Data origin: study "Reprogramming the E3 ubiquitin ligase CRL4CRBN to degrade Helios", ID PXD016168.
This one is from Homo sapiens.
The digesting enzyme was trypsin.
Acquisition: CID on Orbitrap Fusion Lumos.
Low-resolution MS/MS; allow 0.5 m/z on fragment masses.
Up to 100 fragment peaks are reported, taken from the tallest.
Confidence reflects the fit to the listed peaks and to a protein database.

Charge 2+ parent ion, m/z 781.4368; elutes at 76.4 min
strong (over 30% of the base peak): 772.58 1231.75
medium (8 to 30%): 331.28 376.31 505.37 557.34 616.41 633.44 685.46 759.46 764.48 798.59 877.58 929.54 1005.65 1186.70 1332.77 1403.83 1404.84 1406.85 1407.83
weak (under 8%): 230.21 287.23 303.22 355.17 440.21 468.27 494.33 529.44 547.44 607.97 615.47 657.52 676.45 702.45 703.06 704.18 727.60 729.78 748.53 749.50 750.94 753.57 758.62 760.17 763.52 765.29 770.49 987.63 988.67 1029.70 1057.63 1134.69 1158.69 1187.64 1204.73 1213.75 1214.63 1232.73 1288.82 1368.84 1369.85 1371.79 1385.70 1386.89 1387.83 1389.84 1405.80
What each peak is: 303.22 a1; 331.28 b1; 376.31 y1; 505.37 y2; 557.34 b3; 616.41 y3-NH3 or y8²⁺; 633.44 y3; 685.46 b4; 764.48 y4; 765.29 y4 isotope; 770.49 a5; 772.58 parent-H2O²⁺; 798.59 b5; 877.58 y5; 929.54 b6; 987.63 y6-H2O; 988.67 y6-NH3; 1005.65 y6; 1057.63 b7; 1134.69 y7; 1186.70 b8; 1187.64 b8 isotope; 1213.75 y8-H2O; 1214.63 y8-NH3; 1231.75 y8; 1232.73 y8 isotope
Plausible peptides:
1. (tmt)-TPEQIMQEK(tmt), probability 0.99
Mods: a TMT 6/10/11-plex tag on the N-terminus and a TMT 6/10/11-plex tag on K9 | Elemental formula: C62[13C]8H118N14[15N]2O21S | Explained intensity: 66% | Bonds covered: 8 of 8 | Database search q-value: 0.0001 | Organism: Homo sapiens | Neutral mass: 1560.859 Da | Residues the ladder does not order: none